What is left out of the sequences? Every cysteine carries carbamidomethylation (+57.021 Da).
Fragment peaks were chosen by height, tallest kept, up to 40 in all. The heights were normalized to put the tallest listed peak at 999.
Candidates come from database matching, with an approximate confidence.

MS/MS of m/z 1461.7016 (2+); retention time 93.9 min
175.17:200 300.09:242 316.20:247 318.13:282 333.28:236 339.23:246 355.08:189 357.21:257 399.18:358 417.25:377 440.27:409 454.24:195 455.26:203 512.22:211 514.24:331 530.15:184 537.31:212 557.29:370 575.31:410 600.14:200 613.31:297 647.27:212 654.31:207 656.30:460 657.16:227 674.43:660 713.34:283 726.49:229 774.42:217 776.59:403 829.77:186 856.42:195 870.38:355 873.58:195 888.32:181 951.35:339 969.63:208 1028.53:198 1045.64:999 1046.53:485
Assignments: 175.17 (a2) | 300.09 (b3-H2O) | 316.20 (y3-NH3) | 318.13 (b3) | 333.28 (y3) | 399.18 (b4-H2O) | 417.25 (b4) | 557.29 (b6-H2O) | 575.31 (b6) | 656.30 (b7-H2O) | 657.16 (b7-H2O iso1) | 674.43 (b7) | 776.59 (y7 or y14++) | 856.42 (b9-H2O) | 873.58 (y8-H2O) | 969.63 (b10-H2O) | 1028.53 (y10-NH3) | 1045.64 (y10) | 1046.53 (y10 iso1)
Interpretation: TTDVTGVVTLPEGTEM(+15.99)VMPGDNTDISVK (prob. 0.50) or TTDVTGVVTLPEGTEMVM(+15.99)PGDNTDISVK (prob. 0.35)
Positional isomers that this scan does not fully resolve.
From protein: Elongation factor Tu (tuf, A0QS98) | Position in protein: 337-364 | Organism: Mycolicibacterium smegmatis

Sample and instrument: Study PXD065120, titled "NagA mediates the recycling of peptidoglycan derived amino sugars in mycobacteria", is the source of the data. The material is from Mycolicibacterium smegmatis. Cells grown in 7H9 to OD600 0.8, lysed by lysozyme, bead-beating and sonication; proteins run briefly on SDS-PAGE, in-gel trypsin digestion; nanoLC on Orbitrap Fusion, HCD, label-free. Experimental condition: material: whole cells; medium: Middlebrook 7H9; time: mid-exponential phase (OD600 0.8); genotype: wild type. The peptides result from digestion with trypsin. Acquired on Orbitrap Fusion. Low-resolution MS/MS; allow 0.5 m/z on fragment masses.